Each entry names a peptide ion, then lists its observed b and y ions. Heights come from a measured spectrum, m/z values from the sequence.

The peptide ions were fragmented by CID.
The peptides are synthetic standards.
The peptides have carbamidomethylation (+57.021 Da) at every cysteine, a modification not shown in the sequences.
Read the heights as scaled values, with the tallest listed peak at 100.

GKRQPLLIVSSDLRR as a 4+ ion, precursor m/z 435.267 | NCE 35
    175.1190 <9> "y1"
    222.6557 <95> "y3++"
    227.4783 <1> "b6+++"
    235.6453 <1> "b4++"
    284.1717 <1> "b5++"
    340.7137 <31> "b6++"
    342.2248 <3> "b3"
    367.2012 <10> "y6++"
    397.2558 <21> "b7++"
    416.7354 <26> "y7++"
    423.5944 <3> "y11+++"
    444.3041 <3> "y3"
    453.7978 <14> "b8++"
    470.2834 <5> "b4"
    473.2774 <68> "y8++"
    503.3320 <10> "b9++"
    518.3143 <12> "y13+++"
    521.9825 <3> "b14+++"
    529.8195 <63> "y9++"
    546.8480 <5> "b10++"
    559.3311 <2> "y4"
    567.3362 <1> "b5"
    586.3615 <4> "y10++"
    634.8879 <2> "y11++"
    647.8775 <100> "b12++"
    680.4202 <3> "b6"
    793.5043 <3> "b7"
    906.5883 <2> "b8"

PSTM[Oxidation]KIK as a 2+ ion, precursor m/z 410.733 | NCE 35
    147.1128 <46> "y1"
    185.0921 <46> "b2"
    260.1969 <31> "y2"
    268.1673 <15> "y4++"
    281.1387 <8> "b5++"
    286.1397 <8> "b3"
    318.6911 <8> "y5++"
    337.6807 <15> "b6++"
    362.2071 <38> "y6++"
    388.2918 <15> "y3"
    433.1751 <15> "b4"
    535.3272 <23> "y4"
    561.2701 <38> "b5"
    636.3749 <100> "y5"
    674.3542 <92> "b6"
    723.4069 <92> "y6"

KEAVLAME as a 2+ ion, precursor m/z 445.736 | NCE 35
    148.0604 <34> "y1"
    258.1448 <2> "b2"
    279.1009 <38> "y2"
    329.1819 <3> "b3"
    350.1380 <26> "y3"
    372.2097 <14> "b7++"
    428.2504 <35> "b4"
    463.2221 <27> "y4"
    541.3344 <42> "b5"
    562.2905 <3> "y5"
    612.3715 <60> "b6"
    633.3276 <2> "y6"
    743.4120 <100> "b7"

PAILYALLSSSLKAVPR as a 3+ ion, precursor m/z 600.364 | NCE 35
    272.1717 <2> "y2"
    282.1812 <16> "b3"
    371.2401 <2> "y3"
    385.7478 <2> "y7++"
    395.2653 <10> "b4"
    429.2638 <21> "y8++"
    442.2773 <7> "y4"
    472.7798 <21> "y9++"
    529.3218 <18> "y10++"
    558.3286 <8> "b5"
    570.3722 <4> "y5"
    585.8639 <13> "y11++"
    621.3824 <36> "y12++"
    629.3657 <5> "b6"
    683.4563 <2> "y6"
    702.9141 <100> "y13++"
    714.9267 <2> "b14++"
    742.4498 <7> "b7"
    759.4561 <85> "y14++"
    770.4883 <4> "y7"
    815.9982 <88> "y15++"
    851.5167 <24> "y16++"
    855.5339 <5> "b8"
    857.5203 <3> "y8"
    942.5659 <5> "b9"
    944.5524 <4> "y9"

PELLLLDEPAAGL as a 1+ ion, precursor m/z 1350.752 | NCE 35
    428.2504 <7> "y5"
    453.2708 <8> "b4"
    557.2930 <2> "y6"
    566.3548 <21> "b5"
    672.3199 <3> "y7"
    679.4389 <32> "b6"
    785.4039 <9> "y8"
    794.4658 <53> "b7"
    898.4880 <8> "y9"
    923.5084 <81> "b8"
    1011.5721 <2> "y10"
    1020.5612 <6> "b9"
    1091.5983 <30> "b10"
    1124.6561 <5> "y11"
    1162.6354 <100> "b11"
    1219.6569 <28> "b12"

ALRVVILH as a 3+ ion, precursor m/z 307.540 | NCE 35
    156.0768 <8> "y1"
    171.1184 <1> "b3++"
    185.1284 <9> "b2"
    191.6261 <4> "y3++"
    220.6526 <5> "b4++"
    241.1603 <4> "y4++"
    269.1608 <12> "y2"
    270.1868 <44> "b5++"
    290.6945 <1> "y5++"
    326.7289 <4> "b6++"
    341.2296 <4> "b3"
    368.7451 <100> "y6++"
    382.2449 <60> "y3"
    383.2709 <13> "b7++"
    425.2871 <36> "y7++"
    440.2980 <9> "b4"
    481.3133 <5> "y4"
    539.3664 <6> "b5"

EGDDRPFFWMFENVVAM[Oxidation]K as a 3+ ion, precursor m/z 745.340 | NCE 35
    294.1482 <10> "y2"
    302.0983 <2> "b3"
    339.1862 <1> "y6++"
    365.1853 <49> "y3"
    403.7075 <1> "y7++"
    409.1774 <2> "b7++"
    417.1252 <4> "b4"
    464.2537 <60> "y4"
    477.2417 <17> "y8++"
    482.7116 <4> "b8++"
    542.7619 <18> "y9++"
    563.3221 <18> "y5"
    573.2263 <9> "b5"
    575.7513 <43> "b9++"
    635.8016 <27> "y10++"
    641.2715 <73> "b10++"
    670.2791 <10> "b6"
    677.3651 <53> "y6"
    709.3358 <24> "y11++"
    714.8057 <63> "b11++"
    779.3270 <45> "b12++"
    782.8700 <2> "y12++"
    806.4077 <53> "y7"
    817.3475 <5> "b7"
    831.3964 <7> "y13++"
    836.3484 <26> "b13++"
    885.8827 <100> "b14++"
    909.4469 <7> "y14++"
    935.4169 <79> "b15++"
    953.4761 <78> "y8"
    964.4159 <17> "b8"
    966.9604 <8> "y15++"
    970.9354 <11> "b16++"
    1024.4739 <3> "y16++"
    1044.4531 <38> "b17++"
    1052.9846 <3> "y17++"
    1084.5166 <24> "y9"
    1150.4952 <18> "b9"
    1270.5958 <4> "y10"
    1281.5358 <12> "b10"
    1428.6041 <1> "b11"

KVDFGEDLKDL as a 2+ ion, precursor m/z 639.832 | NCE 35
    228.1707 <2> "b2"
    247.1288 <4> "y2"
    343.1976 <12> "b3"
    375.2238 <9> "y3"
    395.2031 <1> "y7++"
    452.7242 <2> "b8++"
    468.7373 <3> "y8++"
    488.3079 <26> "y4"
    490.2660 <4> "b4"
    516.7717 <3> "b9++"
    526.2507 <7> "y9++"
    547.2875 <3> "b5"
    574.2852 <100> "b10++"
    575.7850 <3> "y10++"
    603.3348 <12> "y5"
    676.3301 <8> "b6"
    732.3774 <2> "y6"
    789.3989 <8> "y7"
    791.3570 <51> "b7"
    904.4411 <46> "b8"
    936.4673 <23> "y8"
    1032.5360 <20> "b9"
    1051.4943 <19> "y9"
    1150.5626 <12> "y10"

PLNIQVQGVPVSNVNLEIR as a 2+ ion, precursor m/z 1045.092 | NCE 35
    325.1870 <2> "b3"
    417.2456 <2> "y3"
    438.2711 <3> "b4"
    530.3297 <2> "y4"
    566.3297 <5> "b5"
    644.3726 <3> "y5"
    648.8671 <4> "y12++"
    665.3981 <7> "b6"
    743.4410 <2> "y6"
    793.4567 <6> "b7"
    850.4781 <4> "b8"
    857.4839 <2> "y7"
    944.5160 <9> "y8"
    949.5466 <31> "b9"
    1140.6372 <100> "y10"
    1145.6677 <3> "b11"
    1239.7056 <5> "y11"
    1296.7271 <18> "y12"
    1424.7856 <13> "y13"
    1445.8110 <2> "b14"
    1523.8540 <7> "y14"
    1651.9126 <4> "y15"
    1672.9381 <2> "b16"
    1915.0647 <2> "b18"

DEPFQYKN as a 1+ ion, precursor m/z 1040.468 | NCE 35
    424.2191 <7> "y3"
    489.1980 <2> "b4"
    552.2776 <5> "y4"
    617.2566 <13> "b5"
    699.3461 <4> "y5"
    780.3199 <46> "b6"
    796.3988 <100> "y6"
    908.4149 <14> "b7"
    925.4414 <54> "y7"